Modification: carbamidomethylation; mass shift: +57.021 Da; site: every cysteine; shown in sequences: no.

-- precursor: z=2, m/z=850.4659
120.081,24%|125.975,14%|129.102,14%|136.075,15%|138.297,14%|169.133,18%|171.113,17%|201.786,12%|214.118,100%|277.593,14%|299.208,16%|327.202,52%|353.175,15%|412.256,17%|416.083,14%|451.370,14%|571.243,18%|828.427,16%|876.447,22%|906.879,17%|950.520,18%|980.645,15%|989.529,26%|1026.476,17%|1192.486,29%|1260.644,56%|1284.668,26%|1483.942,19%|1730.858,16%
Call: VNIIGDVIEQGSTNLK
Match confidence: fairly confident, 90%
Precursor error: +1.2 ppm; Bonds covered: 5 of 15; Source protein: Adducin 3 (gamma) a (ADD3, A0A671W632); Precursor neutral mass: 1698.917 Da
Peak annotations:
- 129.102: y1-H2O+
- 171.113: int IG
- 214.118: b2+
- 299.208: a3+
- 327.202: b3+
- 876.447: y8+
- 989.529: y9+
- 1260.644: y12+

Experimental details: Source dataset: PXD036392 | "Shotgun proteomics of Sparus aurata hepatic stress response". Origin (species): Sparus aurata. Sample conditions: material: liver; trial: overcrowding; time: 54 days. The proteins were cleaved with trypsin. The mass spectrometer was Q Exactive.